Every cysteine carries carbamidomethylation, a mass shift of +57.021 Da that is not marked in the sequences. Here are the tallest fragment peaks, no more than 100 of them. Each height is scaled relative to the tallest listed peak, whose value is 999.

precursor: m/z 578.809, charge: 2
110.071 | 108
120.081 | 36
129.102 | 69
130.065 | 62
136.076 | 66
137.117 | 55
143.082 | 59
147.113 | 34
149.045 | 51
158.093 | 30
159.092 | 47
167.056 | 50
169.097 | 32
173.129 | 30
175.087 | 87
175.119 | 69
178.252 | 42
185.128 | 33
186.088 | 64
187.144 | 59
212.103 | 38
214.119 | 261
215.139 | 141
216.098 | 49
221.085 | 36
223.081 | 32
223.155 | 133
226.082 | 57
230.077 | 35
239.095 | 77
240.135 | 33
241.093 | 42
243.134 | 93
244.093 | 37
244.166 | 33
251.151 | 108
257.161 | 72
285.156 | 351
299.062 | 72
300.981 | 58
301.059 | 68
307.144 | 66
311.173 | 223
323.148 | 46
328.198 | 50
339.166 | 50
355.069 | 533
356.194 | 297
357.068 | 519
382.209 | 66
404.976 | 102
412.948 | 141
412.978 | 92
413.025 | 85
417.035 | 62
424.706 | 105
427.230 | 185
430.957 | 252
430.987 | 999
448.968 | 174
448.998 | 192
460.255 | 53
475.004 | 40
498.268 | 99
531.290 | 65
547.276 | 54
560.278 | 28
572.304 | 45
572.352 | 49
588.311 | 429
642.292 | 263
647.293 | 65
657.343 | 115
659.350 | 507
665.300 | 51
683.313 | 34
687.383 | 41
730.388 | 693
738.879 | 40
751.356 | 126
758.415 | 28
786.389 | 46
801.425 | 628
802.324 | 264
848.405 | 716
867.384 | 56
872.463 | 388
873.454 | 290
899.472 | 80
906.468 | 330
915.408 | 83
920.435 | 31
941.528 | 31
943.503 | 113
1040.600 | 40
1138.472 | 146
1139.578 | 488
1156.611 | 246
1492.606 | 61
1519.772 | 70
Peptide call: AAAAAAAAGAFAGR[Label:13C(6)15N(4)]
ID confidence: 99%
Formula: C43[13C]6H79N13[15N]4O15 | Theoretical neutral mass: 1155.6024 Da | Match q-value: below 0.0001 | Taxon: Homo sapiens | Residues whose order the peaks leave open: F11-G13
Fragment assignments: 185.128 = y1+, 460.255 = y4+, 531.290 = y5+, 588.311 = y6+, 659.350 = y7+, 730.388 = y8+, 801.425 = y9+, 872.463 = y10+, 943.503 = y11+, 143.082 = b2+, 214.119 = b3+, 285.156 = b4+, 356.194 = b5+, 427.230 = b6+, 498.268 = b7+, 257.161 = a4+, 328.198 = a5+, 1156.611 = p+, 120.081 = imm. F

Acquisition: The sample material stems from Homo sapiens. Cleavage enzyme: trypsin. The instrument used was Orbitrap Fusion Lumos. Processing: isotope clusters collapsed and converted to charge 1; other peaks left as measured.